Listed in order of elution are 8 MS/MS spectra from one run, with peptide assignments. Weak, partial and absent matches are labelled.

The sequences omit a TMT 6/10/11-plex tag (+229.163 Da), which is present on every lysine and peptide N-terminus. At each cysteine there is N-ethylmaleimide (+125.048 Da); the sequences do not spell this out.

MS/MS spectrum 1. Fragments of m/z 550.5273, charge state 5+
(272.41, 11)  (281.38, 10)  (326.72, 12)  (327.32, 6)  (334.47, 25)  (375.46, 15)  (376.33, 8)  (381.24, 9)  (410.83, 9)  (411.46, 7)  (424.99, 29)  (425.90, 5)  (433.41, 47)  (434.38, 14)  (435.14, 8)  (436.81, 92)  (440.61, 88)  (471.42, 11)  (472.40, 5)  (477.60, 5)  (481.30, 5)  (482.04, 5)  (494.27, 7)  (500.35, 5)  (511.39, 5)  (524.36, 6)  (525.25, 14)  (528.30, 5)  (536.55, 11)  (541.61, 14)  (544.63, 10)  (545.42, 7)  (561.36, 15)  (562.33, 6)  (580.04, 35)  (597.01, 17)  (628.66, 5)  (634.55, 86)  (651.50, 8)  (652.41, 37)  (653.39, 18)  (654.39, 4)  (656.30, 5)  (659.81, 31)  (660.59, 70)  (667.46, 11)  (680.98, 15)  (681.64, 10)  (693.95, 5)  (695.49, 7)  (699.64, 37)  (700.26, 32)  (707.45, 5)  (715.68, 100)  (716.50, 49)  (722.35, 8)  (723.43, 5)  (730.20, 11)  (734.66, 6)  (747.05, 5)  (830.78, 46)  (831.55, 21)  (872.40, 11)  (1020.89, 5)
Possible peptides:
- FFQPVLKPMLPPDAFQGK isolated at M+1 (99%)
Theoretical neutral mass: 2746.5853 Da
Precursor neutral mass: 2747.600 Da (M+1 peak)
Marked peaks:
(272.41, 11) [?]  (281.38, 10) [y3++]  (326.72, 12) [?]  (327.32, 6) [?]  (334.47, 25) [?]  (375.46, 15) [b4++]  (376.33, 8) [?]  (381.24, 9) [?]  (410.83, 9) [?]  (411.46, 7) [?]  (424.99, 29) [b5++]  (425.90, 5) [?]  (433.41, 47) [y2+]  (434.38, 14) [y2+ isotope]  (435.14, 8) [?]  (436.81, 92) [?]  (440.61, 88) [?]  (471.42, 11) [?]  (472.40, 5) [?]  (477.60, 5) [?]  (481.30, 5) [?]  (482.04, 5) [?]  (494.27, 7) [?]  (500.35, 5) [?]  (511.39, 5) [?]  (524.36, 6) [b2+]  (525.25, 14) [?]  (528.30, 5) [?]  (536.55, 11) [?]  (541.61, 14) [?]  (544.63, 10) [?]  (545.42, 7) [?]  (561.36, 15) [y3+]  (562.33, 6) [y3+ isotope]  (580.04, 35) [?]  (597.01, 17) [?]  (628.66, 5) [?]  (634.55, 86) [?]  (651.50, 8) [?]  (652.41, 37) [b3+]  (653.39, 18) [b3+ isotope]  (654.39, 4) [?]  (656.30, 5) [?]  (659.81, 31) [b7++]  (660.59, 70) [?]  (667.46, 11) [?]  (680.98, 15) [?]  (681.64, 10) [?]  (693.95, 5) [?]  (695.49, 7) [?]  (699.64, 37) [y15+++]  (700.26, 32) [?]  (707.45, 5) [?]  (715.68, 100) [y11++]  (716.50, 49) [?]  (722.35, 8) [?]  (723.43, 5) [?]  (730.20, 11) [?]  (734.66, 6) [?]  (747.05, 5) [?]  (830.78, 46) [b10++]  (831.55, 21) [?]  (872.40, 11) [?]  (1020.89, 5) [b14++]

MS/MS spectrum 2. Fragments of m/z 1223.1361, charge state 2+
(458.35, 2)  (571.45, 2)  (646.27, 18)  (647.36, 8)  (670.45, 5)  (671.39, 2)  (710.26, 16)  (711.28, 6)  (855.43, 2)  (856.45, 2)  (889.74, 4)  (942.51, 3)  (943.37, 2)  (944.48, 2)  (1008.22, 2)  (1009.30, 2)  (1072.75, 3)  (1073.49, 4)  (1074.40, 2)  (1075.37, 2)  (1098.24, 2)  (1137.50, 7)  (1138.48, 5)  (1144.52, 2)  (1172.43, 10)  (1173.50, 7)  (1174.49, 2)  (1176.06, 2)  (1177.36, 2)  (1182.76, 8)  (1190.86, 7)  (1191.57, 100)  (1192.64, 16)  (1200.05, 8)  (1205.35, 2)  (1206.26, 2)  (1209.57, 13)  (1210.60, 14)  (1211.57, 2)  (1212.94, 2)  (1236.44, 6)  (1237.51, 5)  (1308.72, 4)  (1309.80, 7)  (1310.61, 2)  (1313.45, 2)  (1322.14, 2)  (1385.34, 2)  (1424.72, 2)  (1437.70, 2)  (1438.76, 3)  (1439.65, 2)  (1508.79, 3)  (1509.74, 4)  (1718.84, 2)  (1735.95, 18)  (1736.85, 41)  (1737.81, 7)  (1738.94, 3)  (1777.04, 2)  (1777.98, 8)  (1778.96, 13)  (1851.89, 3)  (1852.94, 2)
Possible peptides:
- SM[Oxidation]MN[Deamidated]GGLAEVPGLSFNFAK (70%)
- SMM[Oxidation]N[Deamidated]GGLAEVPGLSFNFAK (25%)
Positional isomers that this scan does not fully resolve.
Precursor neutral mass: 2444.258 Da
Marked peaks under the best match:
(458.35, 2) [?]  (571.45, 2) [?]  (646.27, 18) [y10-H2O++ or y10-NH3++]  (647.36, 8) [?]  (670.45, 5) [?]  (671.39, 2) [?]  (710.26, 16) [b4+]  (711.28, 6) [b4+ isotope]  (855.43, 2) [y5+]  (856.45, 2) [?]  (889.74, 4) [?]  (942.51, 3) [y6+]  (943.37, 2) [y6+ isotope]  (944.48, 2) [?]  (1008.22, 2) [?]  (1009.30, 2) [?]  (1072.75, 3) [?]  (1073.49, 4) [?]  (1074.40, 2) [?]  (1075.37, 2) [?]  (1098.24, 2) [?]  (1137.50, 7) [b9+]  (1138.48, 5) [b9+ isotope]  (1144.52, 2) [?]  (1172.43, 10) [?]  (1173.50, 7) [?]  (1174.49, 2) [?]  (1176.06, 2) [?]  (1177.36, 2) [?]  (1182.76, 8) [?]  (1190.86, 7) [?]  (1191.57, 100) [y9-H2O+]  (1192.64, 16) [?]  (1200.05, 8) [?]  (1205.35, 2) [?]  (1206.26, 2) [?]  (1209.57, 13) [y9+]  (1210.60, 14) [?]  (1211.57, 2) [?]  (1212.94, 2) [?]  (1236.44, 6) [b10+]  (1237.51, 5) [b10+ isotope]  (1308.72, 4) [y10+]  (1309.80, 7) [?]  (1310.61, 2) [?]  (1313.45, 2) [?]  (1322.14, 2) [?]  (1385.34, 2) [?]  (1424.72, 2) [?]  (1437.70, 2) [?]  (1438.76, 3) [?]  (1439.65, 2) [?]  (1508.79, 3) [y12+]  (1509.74, 4) [y12+ isotope]  (1718.84, 2) [?]  (1735.95, 18) [y15+]  (1736.85, 41) [?]  (1737.81, 7) [b15+]  (1738.94, 3) [b15+ isotope]  (1777.04, 2) [?]  (1777.98, 8) [?]  (1778.96, 13) [?]  (1851.89, 3) [b16+]  (1852.94, 2) [b16+ isotope]

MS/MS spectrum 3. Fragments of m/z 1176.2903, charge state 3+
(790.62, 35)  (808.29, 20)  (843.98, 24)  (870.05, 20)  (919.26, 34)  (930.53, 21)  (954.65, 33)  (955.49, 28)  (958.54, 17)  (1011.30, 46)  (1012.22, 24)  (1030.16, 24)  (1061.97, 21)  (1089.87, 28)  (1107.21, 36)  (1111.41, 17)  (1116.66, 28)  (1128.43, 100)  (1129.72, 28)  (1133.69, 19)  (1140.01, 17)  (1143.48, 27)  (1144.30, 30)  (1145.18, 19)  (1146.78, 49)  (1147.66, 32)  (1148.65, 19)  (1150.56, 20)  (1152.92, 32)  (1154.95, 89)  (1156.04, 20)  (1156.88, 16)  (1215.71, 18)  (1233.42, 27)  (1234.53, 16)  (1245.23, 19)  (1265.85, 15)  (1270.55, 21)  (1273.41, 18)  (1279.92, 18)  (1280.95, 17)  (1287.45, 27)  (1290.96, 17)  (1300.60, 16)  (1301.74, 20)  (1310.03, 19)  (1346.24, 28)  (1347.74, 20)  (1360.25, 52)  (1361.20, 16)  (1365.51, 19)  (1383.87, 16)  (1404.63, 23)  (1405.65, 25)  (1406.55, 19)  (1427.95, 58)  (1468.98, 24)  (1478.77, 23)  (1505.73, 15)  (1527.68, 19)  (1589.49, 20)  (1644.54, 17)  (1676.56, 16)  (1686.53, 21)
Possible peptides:
- KDLSSPSQYDTGVALTGLSCFVTPDLAR isolated at M+2 (50%)
Precursor neutral mass: 3525.849 Da (M+2 peak)
Marked peaks:
(790.62, 35) [b10++]  (808.29, 20) [?]  (843.98, 24) [?]  (870.05, 20) [?]  (919.26, 34) [b13++]  (930.53, 21) [?]  (954.65, 33) [b14++]  (955.49, 28) [?]  (958.54, 17) [?]  (1011.30, 46) [b15++]  (1012.22, 24) [?]  (1030.16, 24) [?]  (1061.97, 21) [?]  (1089.87, 28) [b17++]  (1107.21, 36) [?]  (1111.41, 17) [?]  (1116.66, 28) [?]  (1128.43, 100) [?]  (1129.72, 28) [?]  (1133.69, 19) [?]  (1140.01, 17) [?]  (1143.48, 27) [?]  (1144.30, 30) [?]  (1145.18, 19) [?]  (1146.78, 49) [b18++]  (1147.66, 32) [?]  (1148.65, 19) [?]  (1150.56, 20) [?]  (1152.92, 32) [?]  (1154.95, 89) [?]  (1156.04, 20) [?]  (1156.88, 16) [?]  (1215.71, 18) [?]  (1233.42, 27) [y10+]  (1234.53, 16) [y10+ isotope]  (1245.23, 19) [?]  (1265.85, 15) [?]  (1270.55, 21) [?]  (1273.41, 18) [?]  (1279.92, 18) [?]  (1280.95, 17) [?]  (1287.45, 27) [?]  (1290.96, 17) [?]  (1300.60, 16) [?]  (1301.74, 20) [b8+]  (1310.03, 19) [?]  (1346.24, 28) [?]  (1347.74, 20) [?]  (1360.25, 52) [?]  (1361.20, 16) [?]  (1365.51, 19) [?]  (1383.87, 16) [?]  (1404.63, 23) [?]  (1405.65, 25) [?]  (1406.55, 19) [?]  (1427.95, 58) [?]  (1468.98, 24) [?]  (1478.77, 23) [?]  (1505.73, 15) [?]  (1527.68, 19) [?]  (1589.49, 20) [?]  (1644.54, 17) [?]  (1676.56, 16) [?]  (1686.53, 21) [?]

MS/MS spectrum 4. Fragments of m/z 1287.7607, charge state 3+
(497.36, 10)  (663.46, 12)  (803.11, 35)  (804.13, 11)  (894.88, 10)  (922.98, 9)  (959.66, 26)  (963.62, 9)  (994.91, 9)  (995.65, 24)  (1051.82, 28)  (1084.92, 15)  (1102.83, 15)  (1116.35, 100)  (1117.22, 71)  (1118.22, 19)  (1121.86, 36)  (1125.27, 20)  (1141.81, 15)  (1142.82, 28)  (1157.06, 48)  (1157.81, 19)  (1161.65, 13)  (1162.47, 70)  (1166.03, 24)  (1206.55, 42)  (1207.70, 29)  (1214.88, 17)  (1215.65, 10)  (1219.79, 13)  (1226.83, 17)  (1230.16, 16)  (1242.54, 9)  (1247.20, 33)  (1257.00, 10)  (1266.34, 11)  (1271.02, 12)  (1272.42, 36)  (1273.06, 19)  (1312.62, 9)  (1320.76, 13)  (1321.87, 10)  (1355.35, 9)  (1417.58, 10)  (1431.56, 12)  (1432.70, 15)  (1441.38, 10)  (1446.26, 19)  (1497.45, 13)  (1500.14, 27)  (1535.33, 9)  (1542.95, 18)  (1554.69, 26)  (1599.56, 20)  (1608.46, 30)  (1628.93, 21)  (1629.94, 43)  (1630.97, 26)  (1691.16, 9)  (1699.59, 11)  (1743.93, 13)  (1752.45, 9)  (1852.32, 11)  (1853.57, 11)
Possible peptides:
- KLTDKSEDALEALEPVLTSQN[Deamidated]ILSISK isolated at M+1 (45%)
- KLTDKSEDALEALEPVLTSQ[Deamidated]NILSISK isolated at M+1 (35%)
- KLTDKSEDALEALEPVLTSQNILSISK isolated at M+2 (5%)
A deamidated peptide is hard to tell from a heavier isotope of the unmodified one.
Precursor neutral mass: 3860.260 Da (M+1 peak)
Marked peaks under the best match:
(497.36, 10) [?]  (663.46, 12) [y4+]  (803.11, 35) [b8++]  (804.13, 11) [?]  (894.88, 10) [?]  (922.98, 9) [?]  (959.66, 26) [b11++]  (963.62, 9) [?]  (994.91, 9) [?]  (995.65, 24) [?]  (1051.82, 28) [b13++]  (1084.92, 15) [?]  (1102.83, 15) [?]  (1116.35, 100) [b14++]  (1117.22, 71) [?]  (1118.22, 19) [?]  (1121.86, 36) [?]  (1125.27, 20) [?]  (1141.81, 15) [?]  (1142.82, 28) [?]  (1157.06, 48) [?]  (1157.81, 19) [?]  (1161.65, 13) [?]  (1162.47, 70) [b26+++]  (1166.03, 24) [?]  (1206.55, 42) [?]  (1207.70, 29) [?]  (1214.88, 17) [?]  (1215.65, 10) [?]  (1219.79, 13) [y9+]  (1226.83, 17) [?]  (1230.16, 16) [?]  (1242.54, 9) [?]  (1247.20, 33) [?]  (1257.00, 10) [?]  (1266.34, 11) [?]  (1271.02, 12) [b17++]  (1272.42, 36) [?]  (1273.06, 19) [?]  (1312.62, 9) [?]  (1320.76, 13) [y10+]  (1321.87, 10) [y10+ isotope]  (1355.35, 9) [?]  (1417.58, 10) [?]  (1431.56, 12) [?]  (1432.70, 15) [?]  (1441.38, 10) [?]  (1446.26, 19) [?]  (1497.45, 13) [?]  (1500.14, 27) [?]  (1535.33, 9) [?]  (1542.95, 18) [b22++]  (1554.69, 26) [?]  (1599.56, 20) [b23++]  (1608.46, 30) [?]  (1628.93, 21) [?]  (1629.94, 43) [y13+]  (1630.97, 26) [y13+ isotope]  (1691.16, 9) [?]  (1699.59, 11) [b25++]  (1743.93, 13) [?]  (1752.45, 9) [?]  (1852.32, 11) [?]  (1853.57, 11) [?]

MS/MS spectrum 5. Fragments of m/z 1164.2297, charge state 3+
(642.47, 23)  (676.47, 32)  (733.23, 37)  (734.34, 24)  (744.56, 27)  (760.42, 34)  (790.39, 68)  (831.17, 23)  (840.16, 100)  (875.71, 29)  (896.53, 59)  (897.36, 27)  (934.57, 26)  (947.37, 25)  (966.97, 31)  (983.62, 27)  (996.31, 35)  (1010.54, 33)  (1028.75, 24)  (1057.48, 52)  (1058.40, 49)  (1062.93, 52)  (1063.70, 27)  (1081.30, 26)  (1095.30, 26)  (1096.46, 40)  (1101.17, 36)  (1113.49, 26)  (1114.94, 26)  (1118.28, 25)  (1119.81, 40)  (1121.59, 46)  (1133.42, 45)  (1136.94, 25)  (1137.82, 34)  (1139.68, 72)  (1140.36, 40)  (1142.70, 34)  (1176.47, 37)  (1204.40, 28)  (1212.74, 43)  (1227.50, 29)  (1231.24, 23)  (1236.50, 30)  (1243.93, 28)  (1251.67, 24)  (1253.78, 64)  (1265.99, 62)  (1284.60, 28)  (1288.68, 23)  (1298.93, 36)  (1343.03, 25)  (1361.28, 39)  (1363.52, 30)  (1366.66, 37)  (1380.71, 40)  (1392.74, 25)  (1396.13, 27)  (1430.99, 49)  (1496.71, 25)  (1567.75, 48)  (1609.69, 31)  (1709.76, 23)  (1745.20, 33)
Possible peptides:
- EALVNWDPVDQTVLANEQVNEYGCSWR isolated at M+1 (85%)
Theoretical neutral mass: 3488.6510 Da
Precursor neutral mass: 3489.667 Da (M+1 peak)
Marked peaks:
(642.47, 23) [b4+]  (676.47, 32) [y4+]  (733.23, 37) [y5+]  (734.34, 24) [?]  (744.56, 27) [?]  (760.42, 34) [?]  (790.39, 68) [?]  (831.17, 23) [?]  (840.16, 100) [?]  (875.71, 29) [?]  (896.53, 59) [y6+]  (897.36, 27) [y6+ isotope]  (934.57, 26) [?]  (947.37, 25) [y15++]  (966.97, 31) [?]  (983.62, 27) [?]  (996.31, 35) [?]  (1010.54, 33) [?]  (1028.75, 24) [?]  (1057.48, 52) [b7+]  (1058.40, 49) [?]  (1062.93, 52) [b17++]  (1063.70, 27) [?]  (1081.30, 26) [?]  (1095.30, 26) [?]  (1096.46, 40) [?]  (1101.17, 36) [?]  (1113.49, 26) [?]  (1114.94, 26) [?]  (1118.28, 25) [?]  (1119.81, 40) [?]  (1121.59, 46) [?]  (1133.42, 45) [?]  (1136.94, 25) [?]  (1137.82, 34) [?]  (1139.68, 72) [y8+]  (1140.36, 40) [?]  (1142.70, 34) [?]  (1176.47, 37) [b19++]  (1204.40, 28) [?]  (1212.74, 43) [?]  (1227.50, 29) [?]  (1231.24, 23) [?]  (1236.50, 30) [?]  (1243.93, 28) [?]  (1251.67, 24) [?]  (1253.78, 64) [b9+]  (1265.99, 62) [?]  (1284.60, 28) [?]  (1288.68, 23) [b21-H2O++]  (1298.93, 36) [?]  (1343.03, 25) [?]  (1361.28, 39) [?]  (1363.52, 30) [?]  (1366.66, 37) [y10+]  (1380.71, 40) [?]  (1392.74, 25) [?]  (1396.13, 27) [?]  (1430.99, 49) [?]  (1496.71, 25) [b11+]  (1567.75, 48) [?]  (1609.69, 31) [y12+]  (1709.76, 23) [?]  (1745.20, 33) [?]

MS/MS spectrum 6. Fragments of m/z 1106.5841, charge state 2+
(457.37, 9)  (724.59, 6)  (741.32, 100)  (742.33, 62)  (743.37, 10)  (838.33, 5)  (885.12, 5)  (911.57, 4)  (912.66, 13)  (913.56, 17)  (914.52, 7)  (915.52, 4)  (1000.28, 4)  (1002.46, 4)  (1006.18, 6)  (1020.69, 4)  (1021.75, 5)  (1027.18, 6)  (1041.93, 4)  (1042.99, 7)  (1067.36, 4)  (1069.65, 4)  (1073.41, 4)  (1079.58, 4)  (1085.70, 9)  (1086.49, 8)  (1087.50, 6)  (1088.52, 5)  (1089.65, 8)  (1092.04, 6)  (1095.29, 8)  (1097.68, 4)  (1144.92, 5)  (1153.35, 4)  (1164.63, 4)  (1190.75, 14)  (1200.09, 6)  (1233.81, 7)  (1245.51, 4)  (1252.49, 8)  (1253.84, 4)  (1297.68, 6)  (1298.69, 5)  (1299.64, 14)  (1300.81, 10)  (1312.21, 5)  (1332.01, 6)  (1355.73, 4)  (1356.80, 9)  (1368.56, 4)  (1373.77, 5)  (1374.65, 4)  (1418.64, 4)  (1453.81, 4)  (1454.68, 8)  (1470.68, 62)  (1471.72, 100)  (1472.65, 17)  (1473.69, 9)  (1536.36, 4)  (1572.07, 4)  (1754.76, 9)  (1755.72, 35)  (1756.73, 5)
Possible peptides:
- NIPNGLQEFLDPLCQR isolated at M+1 (70%)
Precursor neutral mass: 2211.154 Da (M+1 peak)
Marked peaks:
(457.37, 9) [b2+]  (724.59, 6) [?]  (741.32, 100) [y5+]  (742.33, 62) [y5+ isotope]  (743.37, 10) [?]  (838.33, 5) [?]  (885.12, 5) [?]  (911.57, 4) [?]  (912.66, 13) [?]  (913.56, 17) [?]  (914.52, 7) [?]  (915.52, 4) [?]  (1000.28, 4) [?]  (1002.46, 4) [?]  (1006.18, 6) [?]  (1020.69, 4) [?]  (1021.75, 5) [?]  (1027.18, 6) [?]  (1041.93, 4) [?]  (1042.99, 7) [?]  (1067.36, 4) [?]  (1069.65, 4) [?]  (1073.41, 4) [?]  (1079.58, 4) [?]  (1085.70, 9) [?]  (1086.49, 8) [?]  (1087.50, 6) [?]  (1088.52, 5) [?]  (1089.65, 8) [?]  (1092.04, 6) [?]  (1095.29, 8) [?]  (1097.68, 4) [?]  (1144.92, 5) [?]  (1153.35, 4) [?]  (1164.63, 4) [?]  (1190.75, 14) [?]  (1200.09, 6) [?]  (1233.81, 7) [?]  (1245.51, 4) [y9+]  (1252.49, 8) [?]  (1253.84, 4) [?]  (1297.68, 6) [?]  (1298.69, 5) [?]  (1299.64, 14) [?]  (1300.81, 10) [?]  (1312.21, 5) [?]  (1332.01, 6) [?]  (1355.73, 4) [b10+]  (1356.80, 9) [?]  (1368.56, 4) [?]  (1373.77, 5) [?]  (1374.65, 4) [?]  (1418.64, 4) [?]  (1453.81, 4) [b11-NH3+]  (1454.68, 8) [?]  (1470.68, 62) [b11+]  (1471.72, 100) [?]  (1472.65, 17) [?]  (1473.69, 9) [?]  (1536.36, 4) [?]  (1572.07, 4) [?]  (1754.76, 9) [y14+]  (1755.72, 35) [?]  (1756.73, 5) [?]

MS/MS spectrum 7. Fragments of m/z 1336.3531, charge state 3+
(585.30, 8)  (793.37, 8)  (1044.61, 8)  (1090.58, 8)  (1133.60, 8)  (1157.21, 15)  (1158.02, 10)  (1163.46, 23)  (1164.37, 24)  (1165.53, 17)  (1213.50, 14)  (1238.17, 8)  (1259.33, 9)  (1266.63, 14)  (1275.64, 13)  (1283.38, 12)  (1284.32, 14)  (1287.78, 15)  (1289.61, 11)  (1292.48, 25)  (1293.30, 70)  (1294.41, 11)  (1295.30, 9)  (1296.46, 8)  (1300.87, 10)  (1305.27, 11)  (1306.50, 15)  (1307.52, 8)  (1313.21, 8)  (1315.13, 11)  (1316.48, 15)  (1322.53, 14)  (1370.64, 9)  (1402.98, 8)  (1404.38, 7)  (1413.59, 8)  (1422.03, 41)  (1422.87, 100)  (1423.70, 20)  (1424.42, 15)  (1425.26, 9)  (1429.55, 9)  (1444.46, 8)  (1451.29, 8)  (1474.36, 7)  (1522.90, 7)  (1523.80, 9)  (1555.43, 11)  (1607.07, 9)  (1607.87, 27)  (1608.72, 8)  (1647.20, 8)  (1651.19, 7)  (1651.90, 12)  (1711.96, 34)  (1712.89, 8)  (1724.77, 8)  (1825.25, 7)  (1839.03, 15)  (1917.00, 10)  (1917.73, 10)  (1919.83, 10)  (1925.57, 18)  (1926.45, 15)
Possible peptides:
- TCFSPASDGSDFTFLRPLSVQ[Deamidated]QPSALALEPEALR isolated at M+1 (40%)
- TCFSPASDGSDFTFLRPLSVQQPSALALEPEALR isolated at M+2 (25%)
- TCFSPASDGSDFTFLRPLSVQQ[Deamidated]PSALALEPEALR isolated at M+1 (20%)
A deamidated peptide is hard to tell from a heavier isotope of the unmodified one.
Precursor neutral mass: 4006.037 Da (M+1 peak)
Marked peaks under the best match:
(585.30, 8) [y5+]  (793.37, 8) [b4+]  (1044.61, 8) [?]  (1090.58, 8) [?]  (1133.60, 8) [?]  (1157.21, 15) [?]  (1158.02, 10) [?]  (1163.46, 23) [b8+]  (1164.37, 24) [?]  (1165.53, 17) [?]  (1213.50, 14) [?]  (1238.17, 8) [?]  (1259.33, 9) [?]  (1266.63, 14) [y12+]  (1275.64, 13) [?]  (1283.38, 12) [?]  (1284.32, 14) [?]  (1287.78, 15) [?]  (1289.61, 11) [b10-H2O+]  (1292.48, 25) [y23++]  (1293.30, 70) [?]  (1294.41, 11) [?]  (1295.30, 9) [?]  (1296.46, 8) [?]  (1300.87, 10) [?]  (1305.27, 11) [?]  (1306.50, 15) [b21++]  (1307.52, 8) [?]  (1313.21, 8) [?]  (1315.13, 11) [?]  (1316.48, 15) [?]  (1322.53, 14) [?]  (1370.64, 9) [b22++]  (1402.98, 8) [?]  (1404.38, 7) [b11-H2O+]  (1413.59, 8) [?]  (1422.03, 41) [y26++]  (1422.87, 100) [?]  (1423.70, 20) [?]  (1424.42, 15) [?]  (1425.26, 9) [?]  (1429.55, 9) [?]  (1444.46, 8) [?]  (1451.29, 8) [?]  (1474.36, 7) [?]  (1522.90, 7) [?]  (1523.80, 9) [y14+]  (1555.43, 11) [?]  (1607.07, 9) [?]  (1607.87, 27) [?]  (1608.72, 8) [?]  (1647.20, 8) [b28++]  (1651.19, 7) [y31++]  (1651.90, 12) [?]  (1711.96, 34) [?]  (1712.89, 8) [?]  (1724.77, 8) [y32++]  (1825.25, 7) [?]  (1839.03, 15) [?]  (1917.00, 10) [?]  (1917.73, 10) [?]  (1919.83, 10) [y18+]  (1925.57, 18) [?]  (1926.45, 15) [?]

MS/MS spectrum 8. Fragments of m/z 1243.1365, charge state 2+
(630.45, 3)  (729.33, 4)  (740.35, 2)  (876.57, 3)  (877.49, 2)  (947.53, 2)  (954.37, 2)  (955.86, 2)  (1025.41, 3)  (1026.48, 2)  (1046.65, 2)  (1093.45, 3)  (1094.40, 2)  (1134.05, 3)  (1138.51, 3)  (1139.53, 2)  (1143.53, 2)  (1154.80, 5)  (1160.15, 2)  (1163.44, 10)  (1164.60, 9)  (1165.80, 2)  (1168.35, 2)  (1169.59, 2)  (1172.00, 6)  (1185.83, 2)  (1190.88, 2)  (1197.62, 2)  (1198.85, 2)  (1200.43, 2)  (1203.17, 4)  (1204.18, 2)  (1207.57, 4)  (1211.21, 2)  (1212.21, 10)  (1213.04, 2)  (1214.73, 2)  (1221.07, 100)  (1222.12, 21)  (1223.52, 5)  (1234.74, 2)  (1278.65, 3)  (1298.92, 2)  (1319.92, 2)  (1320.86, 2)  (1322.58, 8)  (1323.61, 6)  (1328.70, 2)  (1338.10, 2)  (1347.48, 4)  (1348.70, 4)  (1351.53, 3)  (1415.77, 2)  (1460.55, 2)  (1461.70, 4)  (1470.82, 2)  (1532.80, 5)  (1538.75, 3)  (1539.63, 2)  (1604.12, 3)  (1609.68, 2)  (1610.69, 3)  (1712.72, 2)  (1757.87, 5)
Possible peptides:
- TQGNVFATDAILATLM[Oxidation]SCTR isolated at M+2 (80%)
Precursor neutral mass: 2484.258 Da (M+2 peak)
Marked peaks:
(630.45, 3) [b4+]  (729.33, 4) [b5+]  (740.35, 2) [?]  (876.57, 3) [b6+]  (877.49, 2) [b6+ isotope]  (947.53, 2) [?]  (954.37, 2) [?]  (955.86, 2) [?]  (1025.41, 3) [?]  (1026.48, 2) [?]  (1046.65, 2) [?]  (1093.45, 3) [?]  (1094.40, 2) [?]  (1134.05, 3) [?]  (1138.51, 3) [?]  (1139.53, 2) [?]  (1143.53, 2) [?]  (1154.80, 5) [?]  (1160.15, 2) [?]  (1163.44, 10) [b9+]  (1164.60, 9) [b9+ isotope]  (1165.80, 2) [?]  (1168.35, 2) [?]  (1169.59, 2) [?]  (1172.00, 6) [?]  (1185.83, 2) [?]  (1190.88, 2) [?]  (1197.62, 2) [?]  (1198.85, 2) [?]  (1200.43, 2) [?]  (1203.17, 4) [?]  (1204.18, 2) [?]  (1207.57, 4) [?]  (1211.21, 2) [?]  (1212.21, 10) [?]  (1213.04, 2) [?]  (1214.73, 2) [?]  (1221.07, 100) [?]  (1222.12, 21) [?]  (1223.52, 5) [?]  (1234.74, 2) [b10+]  (1278.65, 3) [?]  (1298.92, 2) [?]  (1319.92, 2) [?]  (1320.86, 2) [?]  (1322.58, 8) [?]  (1323.61, 6) [?]  (1328.70, 2) [?]  (1338.10, 2) [?]  (1347.48, 4) [b11+]  (1348.70, 4) [?]  (1351.53, 3) [?]  (1415.77, 2) [?]  (1460.55, 2) [?]  (1461.70, 4) [?]  (1470.82, 2) [?]  (1532.80, 5) [?]  (1538.75, 3) [?]  (1539.63, 2) [?]  (1604.12, 3) [?]  (1609.68, 2) [?]  (1610.69, 3) [?]  (1712.72, 2) [?]  (1757.87, 5) [?]

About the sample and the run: Taxonomy: Mus musculus. Protease used: trypsin. Which instrument and fragmentation? LTQ Orbitrap Velos and CID. MS2 resolution: low (0.5 m/z tolerance).